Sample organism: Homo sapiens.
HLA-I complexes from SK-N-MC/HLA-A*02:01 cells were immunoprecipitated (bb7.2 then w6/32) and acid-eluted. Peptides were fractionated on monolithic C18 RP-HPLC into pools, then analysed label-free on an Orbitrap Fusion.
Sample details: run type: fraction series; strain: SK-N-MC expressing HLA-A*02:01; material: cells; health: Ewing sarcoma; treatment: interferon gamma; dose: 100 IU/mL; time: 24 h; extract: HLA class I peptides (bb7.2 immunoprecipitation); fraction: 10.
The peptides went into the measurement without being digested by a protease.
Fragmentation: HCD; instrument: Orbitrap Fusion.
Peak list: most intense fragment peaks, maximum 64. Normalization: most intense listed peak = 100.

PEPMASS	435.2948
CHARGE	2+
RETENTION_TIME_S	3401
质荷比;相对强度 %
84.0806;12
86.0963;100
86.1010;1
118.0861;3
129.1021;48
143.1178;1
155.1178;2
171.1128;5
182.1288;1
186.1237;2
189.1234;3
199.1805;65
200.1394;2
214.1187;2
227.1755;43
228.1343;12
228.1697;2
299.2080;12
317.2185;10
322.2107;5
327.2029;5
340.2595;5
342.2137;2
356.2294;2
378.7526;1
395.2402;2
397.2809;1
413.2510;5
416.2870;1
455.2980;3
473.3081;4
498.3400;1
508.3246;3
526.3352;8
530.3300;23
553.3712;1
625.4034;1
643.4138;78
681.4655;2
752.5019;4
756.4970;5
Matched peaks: imm(K-NH3) (84.0806), imm(L/I) (86.0963), y1 (118.0861), y2-H2O (171.1128), y2 (189.1234), a2 (199.1805), internal KA (200.1394), internal GGV (214.1187), b2 (227.1755), internal LGG (228.1343), internal VK (228.1697), y3-H2O (299.2080), y3 (317.2185), y7++ (322.2107), internal LGGV (327.2029), b3 (340.2595), internal GGVK (342.2137), internal GVKA (356.2294), y8++ (378.7526), b4 (397.2809), y4 (416.2870), y5 (473.3081), y6 (530.3300), b6 (553.3712), y7 (643.4138), b7 (681.4655), b8 (752.5019), y8 (756.4970)
Leading candidate: IILGGVKAV
Estimated confidence: 99%
PTMs: none
Formula: C41H76N10O10
Theoretical neutral mass: 868.5746 Da
Bond coverage: 8 of 8
From protein: Ubiquitin-like modifier-activating enzyme 1 (UBA1, P22314)
Position in protein: 91-99
Protein's organism: Homo sapiens
Precursor neutral mass: 868.575 Da
Stretches of unproven order: none